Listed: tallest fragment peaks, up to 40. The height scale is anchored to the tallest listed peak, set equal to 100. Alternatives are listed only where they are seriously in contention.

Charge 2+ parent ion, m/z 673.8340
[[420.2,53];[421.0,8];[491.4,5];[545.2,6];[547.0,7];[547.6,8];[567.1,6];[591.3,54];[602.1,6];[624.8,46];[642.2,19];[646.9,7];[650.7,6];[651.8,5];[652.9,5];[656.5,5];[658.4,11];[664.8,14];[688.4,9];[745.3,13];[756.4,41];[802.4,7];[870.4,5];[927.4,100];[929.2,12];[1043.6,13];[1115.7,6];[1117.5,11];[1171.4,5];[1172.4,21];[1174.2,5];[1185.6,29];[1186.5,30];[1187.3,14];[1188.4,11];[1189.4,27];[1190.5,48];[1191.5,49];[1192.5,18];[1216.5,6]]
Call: (tmtpro)-DGNPGGPGSER (high, 99%)
PTMs: a TMTpro tag on the N-terminus; Molecular formula: C48[13C]7H88N16[15N]2O21; Calculated monoisotopic mass: 1345.6547 Da; Precursor error: -0.9 ppm; Matched intensity: 48%; Bonds covered: 8 of 10; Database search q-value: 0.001; Order taken from the database: P7-S9
Peak annotations:
[[420.2,53] b1;[421.0,8] b1 isotope;[491.4,5] ?;[545.2,6] y5;[547.0,7] ?;[547.6,8] ?;[567.1,6] ?;[591.3,54] b3;[602.1,6] ?;[624.8,46] ?;[642.2,19] y7-NH3;[646.9,7] ?;[650.7,6] ?;[651.8,5] ?;[652.9,5] ?;[656.5,5] ?;[658.4,11] ?;[664.8,14] precursor-H2O^2;[688.4,9] b4;[745.3,13] b5;[756.4,41] y8;[802.4,7] b6;[870.4,5] y9;[927.4,100] y10;[929.2,12] ?;[1043.6,13] b9;[1115.7,6] ?;[1117.5,11] ?;[1171.4,5] ?;[1172.4,21] b10;[1174.2,5] ?;[1185.6,29] ?;[1186.5,30] ?;[1187.3,14] ?;[1188.4,11] ?;[1189.4,27] ?;[1190.5,48] ?;[1191.5,49] ?;[1192.5,18] ?;[1216.5,6] ?]

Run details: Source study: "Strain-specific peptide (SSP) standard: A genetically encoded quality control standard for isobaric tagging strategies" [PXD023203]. organism=Mus musculus. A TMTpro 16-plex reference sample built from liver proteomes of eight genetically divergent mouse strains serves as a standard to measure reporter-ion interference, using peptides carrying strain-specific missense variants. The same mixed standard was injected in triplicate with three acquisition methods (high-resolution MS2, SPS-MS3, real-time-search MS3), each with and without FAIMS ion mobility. Sample conditions: material: liver; mixed channels: liver from 8 mouse strains (129S1/SvImJ, A/J, C57BL/6J, CAST/EiJ, NOD/ShiLtJ, NZO/HlLtJ, PWK/PhJ, WSB/EiJ). Enzymatic digestion was performed using trypsin. Run on Orbitrap Eclipse, fragmented with CID. The fragment scans are low resolution (about ±0.5 m/z).